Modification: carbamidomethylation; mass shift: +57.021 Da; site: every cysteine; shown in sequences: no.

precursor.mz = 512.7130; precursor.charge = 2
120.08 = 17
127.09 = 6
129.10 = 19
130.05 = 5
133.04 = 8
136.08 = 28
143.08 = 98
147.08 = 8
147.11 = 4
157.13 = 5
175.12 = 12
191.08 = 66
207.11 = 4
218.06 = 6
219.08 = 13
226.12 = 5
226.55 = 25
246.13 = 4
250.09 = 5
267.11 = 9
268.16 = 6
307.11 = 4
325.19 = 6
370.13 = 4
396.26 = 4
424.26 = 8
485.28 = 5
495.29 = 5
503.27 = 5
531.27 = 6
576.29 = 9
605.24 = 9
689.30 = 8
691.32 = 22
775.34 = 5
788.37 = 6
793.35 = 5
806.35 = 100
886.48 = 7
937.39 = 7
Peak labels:
250.09: y2
307.11: y3
576.29: y5
691.32: y6
806.35: y7
937.39: y8
219.08: b2
605.24: b5
775.34: b7
191.08: a2
218.06: internal GC
133.04: immonium C(cam)
Putative peptide: SMDDRIGCA
P(correct): 99%
Close rivals: -
Mods: only the fixed ones | Monoisotopic mass: 1023.4114 Da | Precursor error: +0.1 ppm | Intensity explained: 44% | Backbone bonds with an ion: 7 of 8 | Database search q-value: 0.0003 | Species: Fervidobacterium changbaicum | Precursor neutral mass: 1023.411 Da | Peptide ends: one end was not made by the enzyme | Order not fixed by the main ion series: C8-A9

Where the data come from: The sample material stems from Fervidobacterium changbaicum. The peptides result from digestion with trypsin. Spectrometer: Orbitrap Exploris 480.